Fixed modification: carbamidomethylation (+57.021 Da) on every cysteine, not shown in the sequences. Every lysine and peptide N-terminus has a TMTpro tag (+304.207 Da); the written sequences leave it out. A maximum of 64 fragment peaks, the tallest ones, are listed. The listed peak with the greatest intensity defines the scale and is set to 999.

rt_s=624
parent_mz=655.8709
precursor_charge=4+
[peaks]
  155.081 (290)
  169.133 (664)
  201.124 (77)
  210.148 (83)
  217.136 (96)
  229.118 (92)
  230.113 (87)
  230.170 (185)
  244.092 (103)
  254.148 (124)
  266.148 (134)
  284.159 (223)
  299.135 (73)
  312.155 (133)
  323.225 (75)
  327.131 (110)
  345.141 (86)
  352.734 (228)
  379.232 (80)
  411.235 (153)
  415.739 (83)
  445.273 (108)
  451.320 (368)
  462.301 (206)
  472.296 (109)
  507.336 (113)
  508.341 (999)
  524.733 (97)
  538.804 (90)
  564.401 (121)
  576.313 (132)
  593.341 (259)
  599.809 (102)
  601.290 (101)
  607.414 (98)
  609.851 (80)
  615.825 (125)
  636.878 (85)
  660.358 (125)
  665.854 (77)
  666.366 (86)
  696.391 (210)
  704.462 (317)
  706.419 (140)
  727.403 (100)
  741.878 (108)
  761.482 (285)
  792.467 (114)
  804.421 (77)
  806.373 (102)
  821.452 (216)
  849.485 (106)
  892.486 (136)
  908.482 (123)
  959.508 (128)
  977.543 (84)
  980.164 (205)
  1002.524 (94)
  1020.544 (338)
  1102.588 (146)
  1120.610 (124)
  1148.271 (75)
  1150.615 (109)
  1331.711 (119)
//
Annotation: 451.320 y1, 508.341 y2, 607.414 y3, 704.462 y4, 352.734 y4^2+, 761.482 y5, 636.878 y10^2+, 462.301 b1, 593.341 b2, 706.419 b3, 821.452 b4, 892.486 b5, 1020.544 b6, 472.296 y7-H2O^2+, 576.313 b2-NH3, 804.421 b4-NH3, 1002.524 b6-H2O, 1102.588 b7-NH3, 615.825 b8-NH3^2+, 665.854 b9-H2O^2+, 155.081 internal-GP, 201.124 internal-SI, 229.118 internal-LD, 230.113 internal-QT, 254.148 internal-GPV, 266.148 internal-PVS-H2O, 284.159 internal-PVS, 312.155 internal-DPV, 327.131 internal-QTD-H2O, 345.141 internal-QTD
Suggested sequence: R[+0.9840]MLDAQVQTDPVSIGPVGK
Probability correct: 90%
Modifications: citrullination on R1 | Elemental formula: C102[13C]14H196N26[15N]4O35S | Precursor error: -0.2 ppm | Bonds covered: 12 of 18 | Protein's organism: Homo sapiens | Order taken from the database: V7-T9, D10-I14

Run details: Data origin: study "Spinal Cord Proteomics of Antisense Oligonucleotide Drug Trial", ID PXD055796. Biological source: Homo sapiens. Conditions of this sample: run type: fraction series; material: spinal cord tissue; extract: high-pH reversed-phase peptide fraction; fraction: 87. Enzymatic digestion was performed using trypsin. The mass spectrometer used was Orbitrap Astral, with HCD as the fragmentation method.